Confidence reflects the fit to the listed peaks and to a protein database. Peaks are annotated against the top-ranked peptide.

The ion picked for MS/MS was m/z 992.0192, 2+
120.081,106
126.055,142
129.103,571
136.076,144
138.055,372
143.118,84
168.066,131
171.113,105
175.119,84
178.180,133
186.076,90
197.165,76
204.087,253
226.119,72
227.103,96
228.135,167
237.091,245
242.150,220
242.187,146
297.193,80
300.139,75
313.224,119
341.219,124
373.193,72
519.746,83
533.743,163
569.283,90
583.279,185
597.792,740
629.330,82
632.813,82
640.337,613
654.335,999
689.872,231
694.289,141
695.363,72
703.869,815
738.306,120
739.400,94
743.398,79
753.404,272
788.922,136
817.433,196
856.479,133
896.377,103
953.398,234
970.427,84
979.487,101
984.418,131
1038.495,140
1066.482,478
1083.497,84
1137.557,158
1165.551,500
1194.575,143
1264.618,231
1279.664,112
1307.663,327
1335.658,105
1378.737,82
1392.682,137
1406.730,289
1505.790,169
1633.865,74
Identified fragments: 237.091 -> y(2) +MS; 242.187 -> b(2) +KL; 979.487 -> b(9); 1137.557 -> b(11) +SA; 569.283 -> b(11)(2+); 1194.575 -> b(12) +G; 597.792 -> b(12)(2+); 1307.663 -> b(13) +L; 654.335 -> b(13)(2+); 1406.730 -> b(14) +V; 703.869 -> b(14)(2+); 1505.790 -> b(15) +V; 753.404 -> b(15)(2+); 788.922 -> b(16)(2+) +A; 1633.865 -> b(17) +G; 817.433 -> b(17)(2+); 1279.664 -> a(13); 1378.737 -> a(14); 228.135 -> VAG internal; 242.150 -> AGL internal; 341.219 -> AGLV internal; 373.193 -> AGLM internal
Call: KLPETGTHDSAGLVVAGLMS, 99%
Chemical formula: C85H143N23O29S
Precursor error: +4.8 ppm
Share of listed intensity explained: 45%
Neutral mass: 1982.024 Da
Specificity: one end was not made by the enzyme
Order not shown by the fragments: K1-L2, P3-D9, S10-A11, M19-S20

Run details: Protease for the digest: trypsin. Instrument: Orbitrap Fusion Lumos (fragmentation by HCD).